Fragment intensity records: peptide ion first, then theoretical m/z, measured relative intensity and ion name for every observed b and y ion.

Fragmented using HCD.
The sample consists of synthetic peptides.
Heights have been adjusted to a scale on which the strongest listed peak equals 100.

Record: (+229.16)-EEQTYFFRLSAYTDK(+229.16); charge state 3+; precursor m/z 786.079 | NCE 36
359.213	21	b1
376.276	100	y1
488.255	21	b2
491.303	19	y2
591.838	3	y8^2+
592.350	25	y3
616.314	16	b3
665.372	4	y9^2+
665.835	20	b8^2+
717.362	21	b4
738.906	4	y10^2+
755.414	24	y4
765.893	4	b10^2+
801.412	4	b11^2+
820.438	4	y11^2+
826.451	14	y5
870.962	5	y12^2+
880.425	28	b5
882.943	4	b12^2+
913.483	18	y6
934.991	9	y13^2+
990.981	40	b14^2+
999.512	12	y14^2+
1026.567	13	y7
1027.493	20	b6
1174.562	3	b7

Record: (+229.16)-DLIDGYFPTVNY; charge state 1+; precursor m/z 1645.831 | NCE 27
345.197	2	b1
458.281	3	b2
571.365	8	b3
593.293	10	y5
686.392	47	b4
740.361	8	y6
743.414	6	b5
906.477	44	b6
1053.545	100	b7
1150.598	3	b8
1251.646	13	b9
1350.714	26	b10
1464.757	14	b11

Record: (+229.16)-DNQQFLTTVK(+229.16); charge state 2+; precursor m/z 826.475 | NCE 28
345.197	40	b1
376.276	100	y1
459.240	17	b2
475.344	24	y2
576.392	29	y3
587.299	26	b3
677.440	47	y4
715.357	35	b4
790.524	34	y5
862.426	38	b5
937.592	27	y6
975.510	32	b6
1065.651	13	y7
1076.557	20	b7
1276.673	18	b9
1307.752	19	y9